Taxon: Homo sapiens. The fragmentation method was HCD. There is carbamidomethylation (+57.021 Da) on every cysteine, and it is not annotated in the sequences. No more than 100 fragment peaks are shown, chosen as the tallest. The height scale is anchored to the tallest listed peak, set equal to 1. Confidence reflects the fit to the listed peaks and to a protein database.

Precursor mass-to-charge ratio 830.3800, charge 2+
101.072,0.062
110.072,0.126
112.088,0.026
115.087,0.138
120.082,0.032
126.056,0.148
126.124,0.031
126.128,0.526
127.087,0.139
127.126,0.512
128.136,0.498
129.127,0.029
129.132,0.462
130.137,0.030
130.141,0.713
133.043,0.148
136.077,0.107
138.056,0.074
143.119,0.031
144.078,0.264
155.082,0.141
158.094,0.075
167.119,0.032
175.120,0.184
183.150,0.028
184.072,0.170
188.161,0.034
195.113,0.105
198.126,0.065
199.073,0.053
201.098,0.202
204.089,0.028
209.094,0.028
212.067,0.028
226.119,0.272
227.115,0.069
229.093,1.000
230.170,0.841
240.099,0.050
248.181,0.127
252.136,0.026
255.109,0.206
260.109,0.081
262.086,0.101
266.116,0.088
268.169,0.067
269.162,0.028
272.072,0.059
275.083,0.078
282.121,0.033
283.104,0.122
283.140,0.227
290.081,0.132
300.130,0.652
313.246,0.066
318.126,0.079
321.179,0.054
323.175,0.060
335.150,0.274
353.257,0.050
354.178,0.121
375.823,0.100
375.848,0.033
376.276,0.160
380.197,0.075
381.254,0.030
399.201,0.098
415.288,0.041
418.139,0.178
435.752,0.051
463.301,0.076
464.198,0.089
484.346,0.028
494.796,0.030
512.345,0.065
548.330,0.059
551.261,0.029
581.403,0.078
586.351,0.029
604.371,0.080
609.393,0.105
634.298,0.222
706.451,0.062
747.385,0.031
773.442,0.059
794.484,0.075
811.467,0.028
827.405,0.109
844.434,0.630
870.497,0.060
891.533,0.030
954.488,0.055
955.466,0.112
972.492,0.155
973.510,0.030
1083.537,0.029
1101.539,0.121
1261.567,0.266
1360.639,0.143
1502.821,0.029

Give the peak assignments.
y1	175.120
y2	335.150
y3	464.198
y5	634.298
y6	747.385
y7	844.434
y8	972.492
y9	1101.539
y10	1261.567
y11	1360.639
b3	229.093
b4	300.130
b5	399.201
y1-17	158.094
y2-17	318.126
y7-17	827.405
y8-18	954.488
y8-17	955.466
y9-18	1083.537
b4-18	282.121
a2	144.078
a3	201.098
int(CEQ)	418.139
Q immonium	101.072
R-17 immonium	112.088
C(cam) immonium	133.043

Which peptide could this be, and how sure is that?
[Carbamyl]-AGGAVCEQPLGLECR (99%)

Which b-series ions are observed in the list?
b3, b4 and b5.

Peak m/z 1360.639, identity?
m/z: 1360.639 | Ion: y11 | Description: the last 11 residues (VCEQPLGLECR), charge 1+